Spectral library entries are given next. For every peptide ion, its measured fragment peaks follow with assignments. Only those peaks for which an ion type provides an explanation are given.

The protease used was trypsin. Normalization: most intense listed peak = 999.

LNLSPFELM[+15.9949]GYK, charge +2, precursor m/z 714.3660
120.081: 134 F immonium
129.101: 442 y1-18
211.108: 189 b2-17
228.134: 947 b2
315.167: 74 internal NLS
367.198: 59 y3
374.172: 73 internal PFE
411.224: 77 b4-17
428.248: 57 b4
450.234: 72 y4-64
487.258: 46 internal PFEL
514.234: 106 y4
627.316: 113 y5
756.364: 96 y6
839.434: 69 y7-64
903.431: 112 y7
936.483: 684 y8-64
1000.480: 999 y8
1023.514: 343 y9-64
1087.513: 354 y9
1136.599: 143 y10-64
1200.602: 174 y10
Chance of being right: 0.99

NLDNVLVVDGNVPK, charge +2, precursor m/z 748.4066
129.102: 999 y1-18
200.139: 435 a2
228.132: 283 b2
244.163: 369 y2
440.177: 120 b4-17
457.202: 114 b4
514.301: 188 y5
539.250: 128 b5-17
556.273: 245 b5
629.326: 176 y6
728.390: 297 y7
827.467: 293 y8
940.547: 446 y9
1268.674: 189 y12
Chance of being right: 0.99